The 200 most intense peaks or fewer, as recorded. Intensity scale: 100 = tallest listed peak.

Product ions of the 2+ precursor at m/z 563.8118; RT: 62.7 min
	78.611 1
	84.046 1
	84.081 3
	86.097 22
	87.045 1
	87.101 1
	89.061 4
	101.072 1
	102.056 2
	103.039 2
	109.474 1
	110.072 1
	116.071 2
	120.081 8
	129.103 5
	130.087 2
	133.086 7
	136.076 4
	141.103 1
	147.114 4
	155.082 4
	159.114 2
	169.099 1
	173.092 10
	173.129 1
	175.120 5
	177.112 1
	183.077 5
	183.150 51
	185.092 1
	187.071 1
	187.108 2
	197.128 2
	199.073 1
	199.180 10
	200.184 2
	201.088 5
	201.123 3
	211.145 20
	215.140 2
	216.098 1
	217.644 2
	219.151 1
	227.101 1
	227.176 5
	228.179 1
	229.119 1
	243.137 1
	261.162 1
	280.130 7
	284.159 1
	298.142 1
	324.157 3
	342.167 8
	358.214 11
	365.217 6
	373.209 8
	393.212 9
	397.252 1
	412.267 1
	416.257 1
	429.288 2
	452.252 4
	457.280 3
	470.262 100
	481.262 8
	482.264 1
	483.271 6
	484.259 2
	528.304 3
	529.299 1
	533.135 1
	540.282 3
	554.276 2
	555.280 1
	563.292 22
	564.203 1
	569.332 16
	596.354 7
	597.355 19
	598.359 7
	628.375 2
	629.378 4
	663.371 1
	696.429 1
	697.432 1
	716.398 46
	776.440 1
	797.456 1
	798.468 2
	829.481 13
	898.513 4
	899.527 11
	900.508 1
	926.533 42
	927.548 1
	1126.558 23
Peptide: EAPIFVPPEK, probability 0.99
Modifications: none
Formula: C54H83N11O15
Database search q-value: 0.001
Protein: Cadherin-1 (CDH1, P12830)
Protein positions: 482-491
Species: Homo sapiens
Residues whose order the peaks leave open: E1-A2, P8-E9
Peak annotations: 470.262 y4, 183.150 internal PI-CO, 716.398 y6, 926.533 y8, 86.097 imm(L/I), 211.145 internal PI, 569.332 y5, 829.481 y7, 358.214 internal PIF, 173.092 a2, 393.212 b4-H2O, 120.081 imm(F), 373.209 y3, 280.130 b3-H2O, 201.088 b2, 183.077 b2-H2O, 129.103 y1-H2O, 147.114 y1, 452.252 y4-H2O, 457.280 internal PIFV, 324.157 internal PPE, 540.282 b5-H2O, 84.081 imm(K-NH3), 130.087 y1-NH3, 197.128 internal VP, 102.056 a1, 298.142 b3, 227.101 internal PE, 87.101 imm(L/I) 13C, 84.046 imm(E-H2O), 169.099 internal AP, 261.162 internal IF, 141.103 internal AP-CO

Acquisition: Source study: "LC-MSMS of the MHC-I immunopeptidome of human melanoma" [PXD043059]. The sample originates from Homo sapiens. Conditions of this sample: extract: MHC class I immunoprecipitated peptides. Keep in mind that nobody digested this sample with a protease before measuring it. Data acquired on orbitrap.